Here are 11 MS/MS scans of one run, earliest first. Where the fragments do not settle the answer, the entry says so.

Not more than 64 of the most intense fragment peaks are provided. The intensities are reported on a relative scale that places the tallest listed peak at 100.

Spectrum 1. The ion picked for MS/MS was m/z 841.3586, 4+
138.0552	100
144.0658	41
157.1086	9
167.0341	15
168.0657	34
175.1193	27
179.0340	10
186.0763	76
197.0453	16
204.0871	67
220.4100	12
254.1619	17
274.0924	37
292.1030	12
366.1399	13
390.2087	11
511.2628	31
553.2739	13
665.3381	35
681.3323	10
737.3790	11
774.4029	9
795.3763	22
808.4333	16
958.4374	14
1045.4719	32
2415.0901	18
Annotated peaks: 138.0552 [ox HexNAc fragment], 186.0763 [ox HexNAc-H2O], 204.0871 [ox HexNAc], 144.0658 [ox HexNAc fragment], 274.0924 [ox NeuAc-H2O], 665.3381 [b7], 168.0657 [ox HexNAc-2H2O], 1045.4719 [y8], 511.2628 [b5], 175.1193 [y1], 795.3763 [y6], 2415.0901 [Y0], 254.1619 [b2], 958.4374 [y7], 553.2739 [y4], 366.1399 [ox HexHexNAc], 292.1030 [ox NeuAc], 390.2087 [y3], 681.3323 [y5], 157.1086 [y1-H2O]
Leading candidate: RPGAEPGHEGSTGHSYNQYSQR plus O-linked sugar of composition HexNAc1Hex1NeuAc2 (+947.323 Da), site not determined [0.90]

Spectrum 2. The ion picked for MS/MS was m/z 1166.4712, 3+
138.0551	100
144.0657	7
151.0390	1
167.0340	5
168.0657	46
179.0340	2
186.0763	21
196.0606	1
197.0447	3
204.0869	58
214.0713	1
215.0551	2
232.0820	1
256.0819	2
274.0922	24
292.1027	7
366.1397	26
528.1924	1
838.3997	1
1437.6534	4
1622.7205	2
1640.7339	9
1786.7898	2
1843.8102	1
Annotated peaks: nothing assigned
Leading candidate: unidentified

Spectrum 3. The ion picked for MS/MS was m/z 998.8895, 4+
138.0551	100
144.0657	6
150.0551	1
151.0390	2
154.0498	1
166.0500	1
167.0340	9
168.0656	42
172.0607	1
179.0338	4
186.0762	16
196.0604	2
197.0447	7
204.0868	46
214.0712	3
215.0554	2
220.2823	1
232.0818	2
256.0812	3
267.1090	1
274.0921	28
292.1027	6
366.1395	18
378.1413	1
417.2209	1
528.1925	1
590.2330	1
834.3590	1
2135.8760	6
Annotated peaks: nothing assigned
Leading candidate: no peptide assigned

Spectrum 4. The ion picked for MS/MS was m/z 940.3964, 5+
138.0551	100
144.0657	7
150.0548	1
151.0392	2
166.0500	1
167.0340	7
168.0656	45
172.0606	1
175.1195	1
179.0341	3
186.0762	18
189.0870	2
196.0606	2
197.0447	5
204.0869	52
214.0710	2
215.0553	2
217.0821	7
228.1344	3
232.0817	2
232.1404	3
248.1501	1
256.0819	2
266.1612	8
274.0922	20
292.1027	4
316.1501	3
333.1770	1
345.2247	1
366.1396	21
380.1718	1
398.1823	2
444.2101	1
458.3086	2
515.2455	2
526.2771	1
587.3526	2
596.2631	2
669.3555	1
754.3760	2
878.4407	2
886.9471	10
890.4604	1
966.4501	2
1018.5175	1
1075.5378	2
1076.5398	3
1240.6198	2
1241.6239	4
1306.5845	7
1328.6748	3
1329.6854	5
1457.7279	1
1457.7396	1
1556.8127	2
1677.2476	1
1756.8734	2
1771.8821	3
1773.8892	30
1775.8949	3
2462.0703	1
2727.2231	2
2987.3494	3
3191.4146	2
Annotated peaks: nothing assigned
Leading candidate: no peptide assigned

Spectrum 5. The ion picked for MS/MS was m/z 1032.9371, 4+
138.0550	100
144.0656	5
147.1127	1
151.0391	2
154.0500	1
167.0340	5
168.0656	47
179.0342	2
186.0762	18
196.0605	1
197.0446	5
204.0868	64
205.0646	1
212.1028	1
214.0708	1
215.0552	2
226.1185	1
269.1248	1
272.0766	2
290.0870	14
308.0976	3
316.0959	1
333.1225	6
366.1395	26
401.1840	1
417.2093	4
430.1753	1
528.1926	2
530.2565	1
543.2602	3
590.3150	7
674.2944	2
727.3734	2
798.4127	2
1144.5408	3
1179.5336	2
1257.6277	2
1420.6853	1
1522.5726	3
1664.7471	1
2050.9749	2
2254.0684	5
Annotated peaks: 138.0550 [ox HexNAc fragment], 204.0868 [ox HexNAc], 168.0656 [ox HexNAc-2H2O], 366.1395 [ox HexHexNAc], 186.0762 [ox HexNAc-H2O], 590.3150 [y6], 2254.0684 [Y1], 144.0656 [ox HexNAc fragment], 1144.5408 [y11], 528.1926 [ox Hex2HexNAc], 727.3734 [y7], 798.4127 [y8], 1257.6277 [y12], 2050.9749 [Y0], 147.1127 [y1], 1420.6853 [y13], 530.2565 [b5]
Leading candidate: SSLNQTYIC[Carbamidomethyl]SVAHPASSTK with an N-glycan of about 2077 Da, composition not settled, taking the precursor as the M+1 isotope peak [0.90]

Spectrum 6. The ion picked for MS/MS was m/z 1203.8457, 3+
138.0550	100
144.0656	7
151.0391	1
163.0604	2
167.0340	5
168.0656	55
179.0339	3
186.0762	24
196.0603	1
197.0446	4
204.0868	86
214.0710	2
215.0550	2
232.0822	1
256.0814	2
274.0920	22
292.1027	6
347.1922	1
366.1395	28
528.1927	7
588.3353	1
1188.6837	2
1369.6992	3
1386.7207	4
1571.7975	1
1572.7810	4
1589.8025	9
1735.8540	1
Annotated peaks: nothing assigned
Leading candidate: unidentified

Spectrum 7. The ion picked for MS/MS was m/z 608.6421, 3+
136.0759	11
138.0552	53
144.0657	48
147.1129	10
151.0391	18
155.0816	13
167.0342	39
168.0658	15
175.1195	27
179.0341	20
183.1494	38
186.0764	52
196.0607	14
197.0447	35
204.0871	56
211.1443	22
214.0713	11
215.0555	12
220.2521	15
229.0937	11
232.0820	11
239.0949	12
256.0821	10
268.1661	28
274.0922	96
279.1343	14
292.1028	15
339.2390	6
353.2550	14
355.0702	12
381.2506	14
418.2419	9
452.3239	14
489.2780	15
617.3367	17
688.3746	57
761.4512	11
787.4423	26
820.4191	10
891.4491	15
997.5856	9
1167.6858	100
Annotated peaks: 1167.6858 [Y0], 274.0922 [ox NeuAc-H2O], 688.3746 [y7], 204.0871 [ox HexNAc], 138.0552 [ox HexNAc fragment], 186.0764 [ox HexNAc-H2O], 144.0657 [ox HexNAc fragment], 183.1494 [int PL-CO], 268.1661 [b3], 175.1195 [y1], 787.4423 [y8], 211.1443 [int PL], 617.3367 [y6], 292.1028 [ox NeuAc], 168.0658 [ox HexNAc-2H2O], 489.2780 [y5], 353.2550 [a4], 381.2506 [b4], 155.0816 [int GP], 418.2419 [y4], 997.5856 [y10]
Leading candidate: LGPLVAQAAT[Glycan:O-HexNAc1Hex1NeuAc1]AR [0.90]
Chemical formula: C76H130N18O33

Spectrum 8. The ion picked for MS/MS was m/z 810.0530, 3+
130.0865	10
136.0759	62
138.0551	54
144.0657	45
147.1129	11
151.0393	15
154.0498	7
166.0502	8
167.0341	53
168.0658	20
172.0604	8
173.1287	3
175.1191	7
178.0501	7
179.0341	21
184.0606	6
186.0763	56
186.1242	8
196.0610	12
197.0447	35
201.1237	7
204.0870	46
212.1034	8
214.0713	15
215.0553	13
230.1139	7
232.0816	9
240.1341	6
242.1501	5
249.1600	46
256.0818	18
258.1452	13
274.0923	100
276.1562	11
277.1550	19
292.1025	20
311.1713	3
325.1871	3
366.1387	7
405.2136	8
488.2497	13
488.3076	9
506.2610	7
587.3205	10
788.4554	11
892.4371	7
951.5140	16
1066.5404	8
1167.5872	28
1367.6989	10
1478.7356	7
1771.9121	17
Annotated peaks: 274.0923 [ox NeuAc-H2O], 136.0759 [imm(Y)], 186.0763 [ox HexNAc-H2O], 138.0551 [ox HexNAc fragment], 204.0870 [ox HexNAc], 249.1600 [a2], 144.0657 [ox HexNAc fragment], 1167.5872 [y10], 168.0658 [ox HexNAc-2H2O], 292.1025 [ox NeuAc], 277.1550 [b2], 1771.9121 [Y0], 951.5140 [y8], 258.1452 [y2-H2O], 488.2497 [b4-H2O], 788.4554 [y7], 276.1562 [y2], 147.1129 [y1], 587.3205 [b5-H2O], 1367.6989 [y12], 130.0865 [y1-NH3], 488.3076 [y4], 405.2136 [b3], 1066.5404 [y9], 212.1034 [int QT-H2O], 186.1242 [int GK], 230.1139 [int QT], 506.2610 [b4], 366.1387 [ox HexHexNAc], 201.1237 [int TV], 242.1501 [int LQ], 173.1287 [int TV-CO]
Leading candidate: YLQTVTDYGKDLVEK and O-linked sugar of composition HexNAc1Hex1NeuAc1 (+656.228 Da), position not fixed by the fragments [0.90]

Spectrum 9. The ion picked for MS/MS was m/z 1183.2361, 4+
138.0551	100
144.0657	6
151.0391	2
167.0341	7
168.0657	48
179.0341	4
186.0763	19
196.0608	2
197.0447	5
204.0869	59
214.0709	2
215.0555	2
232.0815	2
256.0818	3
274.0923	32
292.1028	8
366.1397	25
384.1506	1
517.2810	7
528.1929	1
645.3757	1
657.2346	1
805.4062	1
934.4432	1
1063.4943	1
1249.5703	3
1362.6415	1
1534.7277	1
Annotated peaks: nothing assigned
Leading candidate: no peptide assigned

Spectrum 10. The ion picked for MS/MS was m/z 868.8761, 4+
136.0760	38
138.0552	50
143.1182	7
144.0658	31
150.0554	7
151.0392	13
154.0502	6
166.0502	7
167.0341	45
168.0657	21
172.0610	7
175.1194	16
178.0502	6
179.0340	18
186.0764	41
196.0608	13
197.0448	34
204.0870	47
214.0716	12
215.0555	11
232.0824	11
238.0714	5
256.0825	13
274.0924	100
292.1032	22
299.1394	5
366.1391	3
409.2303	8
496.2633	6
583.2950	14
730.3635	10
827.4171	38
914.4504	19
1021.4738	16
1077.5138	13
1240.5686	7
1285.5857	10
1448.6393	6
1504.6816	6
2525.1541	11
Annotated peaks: 274.0924 [ox NeuAc-H2O], 138.0552 [ox HexNAc fragment], 204.0870 [ox HexNAc], 186.0764 [ox HexNAc-H2O], 827.4171 [y7], 136.0760 [imm(Y)], 144.0658 [ox HexNAc fragment], 292.1032 [ox NeuAc], 168.0657 [ox HexNAc-2H2O], 914.4504 [y8], 1021.4738 [b8], 175.1194 [y1], 583.2950 [y5], 1077.5138 [y9], 2525.1541 [Y0], 1285.5857 [b10], 730.3635 [y6], 409.2303 [y3], 1240.5686 [y10], 1504.6816 [y12], 1448.6393 [b11], 496.2633 [y4], 366.1391 [ox HexHexNAc]
Leading candidate: FFTREPQDTYYYSPFSSPHR with O-linked sugar of composition HexNAc1Hex1NeuAc2 (+947.323 Da); the site is not settled [0.90]

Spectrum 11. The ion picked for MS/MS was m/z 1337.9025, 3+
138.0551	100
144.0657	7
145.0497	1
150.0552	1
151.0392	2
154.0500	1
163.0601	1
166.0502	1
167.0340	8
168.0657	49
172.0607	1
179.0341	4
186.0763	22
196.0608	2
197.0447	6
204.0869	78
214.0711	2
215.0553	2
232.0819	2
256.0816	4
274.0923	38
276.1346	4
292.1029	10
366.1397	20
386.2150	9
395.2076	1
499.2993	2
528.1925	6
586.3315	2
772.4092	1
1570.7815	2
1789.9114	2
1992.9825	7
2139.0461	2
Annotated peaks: 138.0551 [ox HexNAc fragment], 204.0869 [ox HexNAc], 168.0657 [ox HexNAc-2H2O], 274.0923 [ox NeuAc-H2O], 186.0763 [ox HexNAc-H2O], 366.1397 [ox HexHexNAc], 292.1029 [ox NeuAc], 386.2150 [y3], 144.0657 [ox HexNAc fragment], 1992.9825 [Y1], 528.1925 [ox Hex2HexNAc], 276.1346 [b3], 586.3315 [y5], 499.2993 [y4], 2139.0461 [Y1+Fuc], 1789.9114 [Y0], 772.4092 [y6]
Leading candidate: GAFFPLAEAN[Glycan:HexNAc4Hex6Fuc1NeuAc1]WSLPNR [0.90]
Chemical formula: C169H259N27O84

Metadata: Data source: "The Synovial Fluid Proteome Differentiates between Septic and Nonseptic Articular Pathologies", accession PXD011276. Taxon: Equus caballus. Recorded for this sample: material: synovial fluid; health: healthy; collection: post mortem, abattoir; extract: ProteoMiner low-abundance protein enrichment, on-bead tryptic digest. The sample was digested using trypsin. Instrument | Q Exactive.